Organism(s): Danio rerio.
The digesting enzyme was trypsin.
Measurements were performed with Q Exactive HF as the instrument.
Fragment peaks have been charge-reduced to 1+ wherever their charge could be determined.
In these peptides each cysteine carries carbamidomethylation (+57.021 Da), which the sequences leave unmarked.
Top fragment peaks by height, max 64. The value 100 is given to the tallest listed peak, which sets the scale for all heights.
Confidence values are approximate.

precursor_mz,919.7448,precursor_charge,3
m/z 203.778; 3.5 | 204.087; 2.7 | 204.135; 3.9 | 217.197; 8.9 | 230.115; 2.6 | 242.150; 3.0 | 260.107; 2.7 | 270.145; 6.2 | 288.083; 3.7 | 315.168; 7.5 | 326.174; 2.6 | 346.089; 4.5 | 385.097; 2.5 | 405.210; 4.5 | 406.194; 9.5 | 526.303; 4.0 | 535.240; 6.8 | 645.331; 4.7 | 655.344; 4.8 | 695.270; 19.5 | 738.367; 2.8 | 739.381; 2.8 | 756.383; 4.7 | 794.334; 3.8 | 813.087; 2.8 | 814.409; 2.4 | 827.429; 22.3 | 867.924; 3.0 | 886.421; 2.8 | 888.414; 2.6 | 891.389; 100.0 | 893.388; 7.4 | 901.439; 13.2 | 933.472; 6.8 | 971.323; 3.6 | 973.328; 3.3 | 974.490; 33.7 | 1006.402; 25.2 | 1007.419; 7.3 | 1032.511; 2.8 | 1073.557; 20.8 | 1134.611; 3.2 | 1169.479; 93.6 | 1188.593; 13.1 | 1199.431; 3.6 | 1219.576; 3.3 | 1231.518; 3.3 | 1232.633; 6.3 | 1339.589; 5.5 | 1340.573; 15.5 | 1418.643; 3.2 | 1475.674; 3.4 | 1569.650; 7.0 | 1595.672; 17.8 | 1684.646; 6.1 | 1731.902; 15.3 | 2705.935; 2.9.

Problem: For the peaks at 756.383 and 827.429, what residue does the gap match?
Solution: The distance between the peaks is 71.046, which fits the residue mass of alanine (A), 71.037.

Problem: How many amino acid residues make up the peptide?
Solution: It contains 26 residues.

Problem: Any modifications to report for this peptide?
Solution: The answer is yes: deamidation on N13.

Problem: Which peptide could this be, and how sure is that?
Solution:
* SGGKPVETAFVDN[Deamidated]DGIYDPVCESDGK [0.95]

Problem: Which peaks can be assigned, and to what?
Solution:
* 204.14 = y(2)
* 260.11 = internal VC
* 288.08 = internal N[Deamidated]DG
* 326.17 = internal PVE
* 346.09 = internal DN[Deamidated]D
* 405.21 = b(9)-H2O²⁺
* 406.19 = y(4)
* 526.30 = b(6)
* 535.24 = y(5)
* 655.34 = b(7)
* 695.27 = y(6)
* 738.37 = b(8)-H2O
* 756.38 = b(8)
* 794.33 = y(7)
* 827.43 = b(9)
* 891.39 = y(8)
* 974.49 = b(10)
* 1006.40 = y(9)
* 1073.56 = b(11)
* 1169.48 = y(10)
* 1188.59 = b(12)
* 1339.59 = y(12)
* 1418.64 = b(14)
* 1475.67 = b(15)
* 1569.65 = y(14)
* 1684.65 = y(15)

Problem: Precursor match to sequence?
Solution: From the calculated m/z, 919.7447, an error of +0.1 ppm follows.

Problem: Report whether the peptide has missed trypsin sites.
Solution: No, none.